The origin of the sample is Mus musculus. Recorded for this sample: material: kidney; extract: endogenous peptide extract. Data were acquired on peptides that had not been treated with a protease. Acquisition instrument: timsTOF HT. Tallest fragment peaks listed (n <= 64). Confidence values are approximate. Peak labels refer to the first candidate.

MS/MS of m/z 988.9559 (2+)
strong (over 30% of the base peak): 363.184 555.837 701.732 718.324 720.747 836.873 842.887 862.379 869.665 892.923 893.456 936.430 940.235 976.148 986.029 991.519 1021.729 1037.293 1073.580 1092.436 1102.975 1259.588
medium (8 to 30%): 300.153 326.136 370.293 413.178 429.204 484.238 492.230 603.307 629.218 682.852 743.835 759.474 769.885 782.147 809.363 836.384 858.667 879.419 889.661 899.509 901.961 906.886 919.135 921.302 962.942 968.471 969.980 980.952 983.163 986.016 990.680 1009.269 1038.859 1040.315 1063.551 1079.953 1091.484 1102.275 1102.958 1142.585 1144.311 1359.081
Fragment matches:
* 363.184 = y4
* 492.230 = y5 +E
* 718.324 = y7 +PE
* 862.379 = y9 +GS
* 968.471 = b10
* 1259.588 = b13 +FGS
* 836.384 = b17++
* 892.923 = b18++ +I
* 936.430 = b19++ +S
* 300.153 = internal EGI
Top candidate: KPPGGESSDLFGSPEEGISS
How sure: high
Elemental formula: C84H129N21O34 | Monoisotopic mass: 1975.9011 Da | Matched intensity: 21% | Bond coverage: 8 of 19 | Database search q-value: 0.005 | From protein: Jupiter microtubule associated homolog 2 (Jpt2, Q6PGH2) | Species: Mus musculus | Precursor neutral mass: 1975.897 Da